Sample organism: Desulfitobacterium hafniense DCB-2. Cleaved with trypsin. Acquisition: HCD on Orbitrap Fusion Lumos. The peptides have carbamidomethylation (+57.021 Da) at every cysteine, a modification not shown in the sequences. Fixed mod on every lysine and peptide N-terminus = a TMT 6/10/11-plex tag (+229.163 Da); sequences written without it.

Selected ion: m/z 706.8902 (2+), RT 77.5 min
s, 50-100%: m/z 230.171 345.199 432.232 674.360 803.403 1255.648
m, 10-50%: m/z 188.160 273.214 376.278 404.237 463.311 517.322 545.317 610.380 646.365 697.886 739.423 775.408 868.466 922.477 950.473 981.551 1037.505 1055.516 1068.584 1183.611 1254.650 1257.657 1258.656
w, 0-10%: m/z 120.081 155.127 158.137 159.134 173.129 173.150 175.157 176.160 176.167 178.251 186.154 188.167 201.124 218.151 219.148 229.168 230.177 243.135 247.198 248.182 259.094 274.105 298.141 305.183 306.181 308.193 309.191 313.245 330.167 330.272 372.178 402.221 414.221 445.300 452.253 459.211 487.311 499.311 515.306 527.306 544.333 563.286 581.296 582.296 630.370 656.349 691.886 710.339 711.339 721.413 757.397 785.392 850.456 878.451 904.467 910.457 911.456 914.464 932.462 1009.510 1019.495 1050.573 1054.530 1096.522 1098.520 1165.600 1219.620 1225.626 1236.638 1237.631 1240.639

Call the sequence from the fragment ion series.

The precursor has m/z 706.8902 and charge 2+, which gives a neutral mass of 1411.766 Da.

y ions in order from the C-terminus, measured from water plus a proton (19.018):
y1 376.278: +357.260 = K(+229.16)
y2 463.311: +87.033 = S
y3 610.380: +147.069 = F
y4 739.423: +129.043 = E
y5 868.466: +129.043 = E
y6 981.551: +113.085 = L/I
y7 1068.584: +87.033 = S
From the final y ion to the whole peptide (MH+): 344.19 = D with the terminal +229.16

The b-ion series, read from the N-terminus, with a start of 1.007 (one proton):
b1 345.199: +344.192 = D with the terminal +229.16
b2 432.232: +87.033 = S
b3 545.317: +113.085 = L/I
b4 674.360: +129.043 = E
b5 803.403: +129.043 = E
b6 950.473: +147.070 = F
b7 1037.505: +87.032 = S
Delta (MH+ - H2O - last b): 357.26 = K(+229.16)

Match: DSIEEFSK, calculated mass 1411.760 Da. These steps cannot tell L from I.

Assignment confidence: confident, 99%
Annotated peaks:
whole tag: 230.171
b5: 803.403
b2: 432.232
b1: 345.199
b4: 674.360
y3: 610.380
y2: 463.311
a2: 404.237
a3: 517.322
b3: 545.317
y5: 868.466
y1: 376.278
y4: 739.423
b6: 950.473
y7: 1068.584
a5: 775.408
a4: 646.365
a6: 922.477
b7: 1037.505
y6: 981.551
p-H2O(2+): 697.886
y5-H2O: 850.456
y4-H2O: 721.413
b3-H2O: 527.306
b2-H2O: 414.221
int(SI-CO): 173.129
a7: 1009.510
int(EE): 259.094
int(SI): 201.124
b7-H2O: 1019.495
Imm-F: 120.081
b5-H2O: 785.392
int(SIE): 330.167
y7-H2O: 1050.573
b4-H2O: 656.349
y2-H2O: 445.300
int(SIEE): 459.211
b6-H2O: 932.462
int(IEE): 372.178
int(IE): 243.135